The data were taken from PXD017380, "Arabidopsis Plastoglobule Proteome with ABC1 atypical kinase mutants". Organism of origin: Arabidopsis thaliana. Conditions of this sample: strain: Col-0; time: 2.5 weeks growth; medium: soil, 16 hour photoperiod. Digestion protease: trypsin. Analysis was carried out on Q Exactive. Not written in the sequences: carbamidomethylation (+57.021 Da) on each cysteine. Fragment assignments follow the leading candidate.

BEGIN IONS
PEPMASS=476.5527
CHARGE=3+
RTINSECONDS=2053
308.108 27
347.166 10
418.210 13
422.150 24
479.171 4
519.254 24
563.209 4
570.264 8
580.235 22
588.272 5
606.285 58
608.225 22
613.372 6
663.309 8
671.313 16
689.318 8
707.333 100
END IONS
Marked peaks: y(3) +ENR at 418.210 | y(4) +T at 519.254 | y(5) +S at 606.285 | y(6) +T at 707.333 | b(2) +FC at 308.108 | b(3) +N at 422.150 | b(4) +W at 608.225 | y(5)-H2O at 588.272 | y(6)-H2O at 689.318 | a(4) at 580.235
Ranking:
* FCNWITSTENR (confidence 0.99)
Mods: only the fixed ones
Chemical formula: C61H90N18O20S
Calculated monoisotopic mass: 1426.6299 Da
Precursor error: +4.4 ppm
Intensity explained: 84%
Backbone bonds with an ion: 7 of 10
Protein: Photosystem II protein D1 (psbA, P83755)
Position in protein: 17-27
Taxon: Arabidopsis thaliana
Precursor neutral mass: 1426.636 Da
Stretches of unproven order: F1-C2, E9-R11